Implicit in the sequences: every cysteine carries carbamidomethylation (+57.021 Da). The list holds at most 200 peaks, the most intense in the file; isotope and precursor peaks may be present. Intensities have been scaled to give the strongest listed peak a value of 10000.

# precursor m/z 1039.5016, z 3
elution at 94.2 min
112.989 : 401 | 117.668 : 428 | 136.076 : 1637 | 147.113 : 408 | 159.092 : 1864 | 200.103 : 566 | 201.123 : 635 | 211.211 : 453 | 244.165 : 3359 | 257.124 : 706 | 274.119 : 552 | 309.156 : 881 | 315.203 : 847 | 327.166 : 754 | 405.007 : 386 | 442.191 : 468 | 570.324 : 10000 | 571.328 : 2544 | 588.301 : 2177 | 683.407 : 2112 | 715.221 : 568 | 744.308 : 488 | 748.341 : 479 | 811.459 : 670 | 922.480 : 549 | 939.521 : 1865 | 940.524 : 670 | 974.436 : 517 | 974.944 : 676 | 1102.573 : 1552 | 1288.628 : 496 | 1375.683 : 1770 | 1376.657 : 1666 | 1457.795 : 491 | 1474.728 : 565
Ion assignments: 147.113 -> y1 | 244.165 -> y2 | 315.203 -> y3 | 570.324 -> y6 | 683.407 -> y7 | 811.459 -> y8 | 939.521 -> y9 | 1102.573 -> y10 | 1375.683 -> y12 | 201.123 -> b2 | 257.124 -> int QQ | 274.119 -> int SW | 327.166 -> int PGTA | 136.076 -> Y immonium | 159.092 -> W immonium | 571.328 -> y6 iso1 | 940.524 -> y9 iso1
Putative peptide: VTISCSGSSSNIGNNYVSWYQQLPGTAPK selected as M+1
Chance of being right: 90%
Modifications: only the fixed ones
Calculated monoisotopic mass: 3114.4717 Da
Explained intensity: 72%
Bond coverage: 10 of 28
From protein: Immunoglobulin lambda variable 1-51 (IGLV1-51, P01701)
Organism: Homo sapiens
Stretches of unproven order: V1-T2, I3-V17, S18-W19, P24-T26

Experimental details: The biological material was derived from Homo sapiens. The sample: material: cerebrospinal fluid; method: label-free nanoLC-MS/MS, Q Exactive DDA Top12. Fragmentation was carried out by HCD.